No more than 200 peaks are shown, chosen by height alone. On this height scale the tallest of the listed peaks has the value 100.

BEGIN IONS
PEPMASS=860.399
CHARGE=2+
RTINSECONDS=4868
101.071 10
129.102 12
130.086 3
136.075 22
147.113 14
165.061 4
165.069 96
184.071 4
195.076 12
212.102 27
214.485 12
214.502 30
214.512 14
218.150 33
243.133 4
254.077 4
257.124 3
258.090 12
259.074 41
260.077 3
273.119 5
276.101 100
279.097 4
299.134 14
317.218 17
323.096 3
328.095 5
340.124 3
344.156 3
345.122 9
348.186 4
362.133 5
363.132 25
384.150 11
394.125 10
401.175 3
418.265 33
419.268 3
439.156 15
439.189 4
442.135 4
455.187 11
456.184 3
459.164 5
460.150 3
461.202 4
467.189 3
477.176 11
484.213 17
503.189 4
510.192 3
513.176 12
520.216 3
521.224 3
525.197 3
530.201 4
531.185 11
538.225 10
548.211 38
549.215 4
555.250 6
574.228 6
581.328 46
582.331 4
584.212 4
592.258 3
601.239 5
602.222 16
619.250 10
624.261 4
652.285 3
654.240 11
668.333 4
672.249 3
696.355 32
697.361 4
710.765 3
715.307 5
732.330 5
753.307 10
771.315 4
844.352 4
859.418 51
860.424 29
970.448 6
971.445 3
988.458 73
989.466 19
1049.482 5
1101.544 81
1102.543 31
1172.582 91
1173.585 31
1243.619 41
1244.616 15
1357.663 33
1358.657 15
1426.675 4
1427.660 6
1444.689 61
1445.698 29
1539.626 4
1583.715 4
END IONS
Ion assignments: Imm-Q 101.07, y1-H2O 129.10, y1-NH3 130.09, Imm-Y 136.08, y1 147.11, b2-CH4SO 212.10, y2 218.15, internal LE 243.13, internal NAA 257.12, b2-H2O 258.09, b2-NH3 259.07, b2-NH3 isotope 260.08, internal SNA 273.12, b2 276.10, internal YD 279.10, b3-CH4SO 299.13, y3 317.22, internal SNAA 344.16, b3-H2O 345.12, b3 363.13, internal QSNA 401.18, y4 418.27, y4 isotope 419.27, b4-H2O 459.16, b4-NH3 460.15, b4 477.18, b5-CH4SO 484.21, a5 520.22, internal LEYD 521.22, b5-H2O 530.20, b5-NH3 531.19, b5 548.21, b5 isotope 549.22, b6-CH4SO 555.25, y5 581.33, y5 isotope 582.33, b6-H2O 601.24, b6-NH3 602.22, b6 619.25, b7-CH4SO 668.33, y6 696.36, y6 isotope 697.36, b7-NH3 715.31, b7 732.33, b8-NH3 844.35, y8-H2O 970.45, y8-H2O isotope 971.45, y8 988.46, y8 isotope 989.47, y9 1101.54, y9 isotope 1102.54, y10 1172.58, y10 isotope 1173.59, y11 1243.62, y11 isotope 1244.62, y12 1357.66, y12 isotope 1358.66, y13-H2O 1426.68, y13-NH3 1427.66, y13 1444.69, y13 isotope 1445.70
Candidate peptides:
1. M[Oxidation]QSNAALEYDYTVAK: 99%
PTMs: oxidation on M1
Molecular formula: C74H114N18O27S
Bond coverage: 12 of 14
Observed mass: 1718.783 Da
Order not fixed by the main ion series: M1-Q2, E8-Y9

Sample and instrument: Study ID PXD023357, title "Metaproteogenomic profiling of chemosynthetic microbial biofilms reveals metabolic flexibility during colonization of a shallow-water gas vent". Recorded for this sample: organism: microbial mat metagenome (Epsilon- and Gammaproteobacteria); material: filamentous microbial biofilm; setting: shallow-water marine gas vent, about 3 m depth; extract: total protein, Laemmli buffer and urea, in-gel trypsin digest; method: label-free nanoLC-MS/MS, C18, Q Exactive HF, data-dependent acquisition. Proteolysis: trypsin.